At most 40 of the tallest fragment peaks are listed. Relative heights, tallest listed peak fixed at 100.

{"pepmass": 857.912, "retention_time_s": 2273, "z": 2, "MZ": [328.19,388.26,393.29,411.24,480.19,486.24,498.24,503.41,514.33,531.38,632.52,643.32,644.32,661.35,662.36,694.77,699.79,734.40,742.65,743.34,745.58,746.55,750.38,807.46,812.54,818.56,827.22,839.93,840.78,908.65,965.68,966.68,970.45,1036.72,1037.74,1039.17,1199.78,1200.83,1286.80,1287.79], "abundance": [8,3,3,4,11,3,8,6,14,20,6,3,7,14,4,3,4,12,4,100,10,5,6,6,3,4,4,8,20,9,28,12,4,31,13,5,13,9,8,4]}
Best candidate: [Formyl]-SDPTSYAGYIEDLKK - 0.85
Modifications: formylation on the N-terminus
Elemental formula: C76H115N17O28
Theoretical neutral mass: 1713.8097 Da
Bond coverage: 10 of 14
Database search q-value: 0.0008
From protein: Sodium/potassium-transporting ATPase subunit beta-3 (ATP1B3, P54709)
Position in protein: 98-112
Taxon: Homo sapiens
Measured neutral mass: 1713.809 Da
Residues the ladder does not order: S1-D2, D12-K15
Interpreted peaks: 503.41 [y4] | 632.52 [y5 +E] | 745.58 [y6 +I] | 908.65 [y7 +Y] | 965.68 [y8 +G] | 1036.72 [y9 +A] | 1199.78 [y10 +Y] | 1286.80 [y11 +S] | 743.34 [y13²⁺ +PT] | 328.19 [b3 +[Formyl]-SDP] | 750.38 [b7] | 807.46 [b8 +G] | 970.45 [b9 +Y] | 411.24 [b4-H2O] | 498.24 [b5-H2O] | 661.35 [b6-H2O] | 746.55 [y6 isotope] | 966.68 [y8 isotope] | 1037.74 [y9 isotope] | 1200.83 [y10 isotope] | 1287.79 [y11 isotope]

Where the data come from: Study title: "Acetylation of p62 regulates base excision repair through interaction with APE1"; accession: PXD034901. The sample derives from Homo sapiens. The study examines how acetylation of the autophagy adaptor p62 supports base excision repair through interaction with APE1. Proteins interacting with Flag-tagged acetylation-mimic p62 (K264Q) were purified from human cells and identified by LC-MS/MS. Conditions of this sample: material: cells; genotype: Flag-p62 K264Q (acetylation-mimic) expression; treatment: pull-down bait Flag-p62-K264Q; extract: Flag-M2 affinity purification. Proteins were proteolysed with trypsin. For these measurements the instrument was LTQ Orbitrap Elite and fragmentation was done by CID. Fragment m/z values are accurate only to about 0.5.